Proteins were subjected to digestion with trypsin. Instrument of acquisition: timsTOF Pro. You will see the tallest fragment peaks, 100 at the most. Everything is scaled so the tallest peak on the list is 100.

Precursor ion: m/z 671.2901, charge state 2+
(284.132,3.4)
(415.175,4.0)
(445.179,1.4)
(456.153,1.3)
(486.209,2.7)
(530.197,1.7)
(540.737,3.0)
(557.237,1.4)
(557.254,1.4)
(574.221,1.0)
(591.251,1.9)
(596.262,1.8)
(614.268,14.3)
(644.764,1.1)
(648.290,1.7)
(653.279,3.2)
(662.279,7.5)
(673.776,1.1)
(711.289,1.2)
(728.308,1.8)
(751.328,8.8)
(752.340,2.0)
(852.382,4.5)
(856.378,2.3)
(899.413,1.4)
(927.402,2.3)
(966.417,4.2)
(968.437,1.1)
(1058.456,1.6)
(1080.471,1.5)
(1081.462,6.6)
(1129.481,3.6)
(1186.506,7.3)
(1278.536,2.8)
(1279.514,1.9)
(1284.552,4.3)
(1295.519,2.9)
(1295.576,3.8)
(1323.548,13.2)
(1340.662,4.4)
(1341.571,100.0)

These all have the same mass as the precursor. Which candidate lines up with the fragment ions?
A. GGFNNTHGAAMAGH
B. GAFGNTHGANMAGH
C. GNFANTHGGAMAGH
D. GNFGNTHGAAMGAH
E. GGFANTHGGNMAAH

Candidate A: GGFNNTHGAAMAGH.

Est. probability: 99%
Assignments: y3 at 284.132; y4 at 415.175; y5 at 486.209; y11 2+ at 540.737; y6 at 557.254; b6-NH3 at 574.221; b6 at 591.251; y7 at 614.268; precursor-H2O 2+ at 662.279; b7-NH3 at 711.289; b7 at 728.308; y8 at 751.328; y9 at 852.382; b9 at 856.378; a10 at 899.413; b10 at 927.402; y10 at 966.417; b11 at 1058.456; y11 at 1080.471; b12 at 1129.481; b13 at 1186.506; y13 at 1284.552; precursor at 1341.571